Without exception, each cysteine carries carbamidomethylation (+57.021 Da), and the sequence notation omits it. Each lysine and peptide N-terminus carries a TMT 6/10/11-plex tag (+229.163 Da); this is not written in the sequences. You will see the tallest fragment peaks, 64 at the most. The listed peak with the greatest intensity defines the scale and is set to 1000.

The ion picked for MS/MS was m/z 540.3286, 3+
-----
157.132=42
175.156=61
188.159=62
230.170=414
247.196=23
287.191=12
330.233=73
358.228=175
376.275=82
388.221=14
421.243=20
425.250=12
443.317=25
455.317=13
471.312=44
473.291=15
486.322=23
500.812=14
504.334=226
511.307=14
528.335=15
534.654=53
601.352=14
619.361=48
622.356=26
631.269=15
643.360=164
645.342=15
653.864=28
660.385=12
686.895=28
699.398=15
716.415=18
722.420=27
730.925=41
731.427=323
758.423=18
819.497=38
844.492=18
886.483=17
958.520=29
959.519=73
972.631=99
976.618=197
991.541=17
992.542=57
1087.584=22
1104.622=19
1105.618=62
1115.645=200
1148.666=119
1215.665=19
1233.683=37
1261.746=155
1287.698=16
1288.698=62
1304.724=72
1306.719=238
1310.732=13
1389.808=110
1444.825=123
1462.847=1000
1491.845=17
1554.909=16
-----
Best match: QIGDKDQK (0.99)
Mods: only the fixed ones
Formula: C62[13C]12H126N15[15N]3O21
Monoisotopic mass: 1617.9659 Da
Bonds covered: 7 of 7
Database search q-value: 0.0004
Taxon: Mus musculus
Annotation: {"230.170": "tag ion", "330.233": "a1", "358.228": "b1", "376.275": "y1", "443.317": "a2", "471.312": "b2", "486.322": "y2-H2O", "500.812": "b5 2+", "504.334": "y2", "511.307": "b3-NH3", "528.335": "b3", "534.654": "precursor-NH3 3+", "601.352": "y3-H2O", "619.361": "y3", "622.356": "b7 2+", "643.360": "b4", "645.342": "internal GDKD", "976.618": "y4", "1115.645": "b6", "1148.666": "y6", "1261.746": "y7"}

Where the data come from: Species sampled: Mus musculus. Recorded for this sample: strain: C57BL/6J; genotype: wild type. The protease here was trypsin. Analysis was carried out on Orbitrap Fusion Lumos.